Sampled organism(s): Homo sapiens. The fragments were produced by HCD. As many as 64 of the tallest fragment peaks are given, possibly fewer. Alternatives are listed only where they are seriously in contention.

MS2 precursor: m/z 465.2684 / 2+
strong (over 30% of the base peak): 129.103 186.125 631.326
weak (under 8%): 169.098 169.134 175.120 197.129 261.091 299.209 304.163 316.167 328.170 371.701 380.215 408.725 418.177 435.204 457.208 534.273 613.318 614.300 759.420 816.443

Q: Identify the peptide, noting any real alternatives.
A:
  LGKPVMER 0.99

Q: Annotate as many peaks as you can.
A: 175.120 = y1; 304.163 = y2; 435.204 = y3; 534.273 = y4; 631.326 = y5; 316.167 = y5(2+); 759.420 = y6; 380.215 = y6(2+); 816.443 = y7; 408.725 = y7(2+); 299.209 = b3; 418.177 = y3-NH3; 613.318 = y5-H2O; 614.300 = y5-NH3; 371.701 = y6-NH3(2+); 169.134 = internal PV-CO; 186.125 = internal GK; 197.129 = internal PV; 261.091 = internal ME; 328.170 = internal PVM

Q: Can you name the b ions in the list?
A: b3.

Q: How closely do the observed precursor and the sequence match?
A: That is an error of +6.3 ppm, since the calculated m/z is 465.2655.

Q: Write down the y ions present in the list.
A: y1, y2, y3, y4, y5, y6 and y7.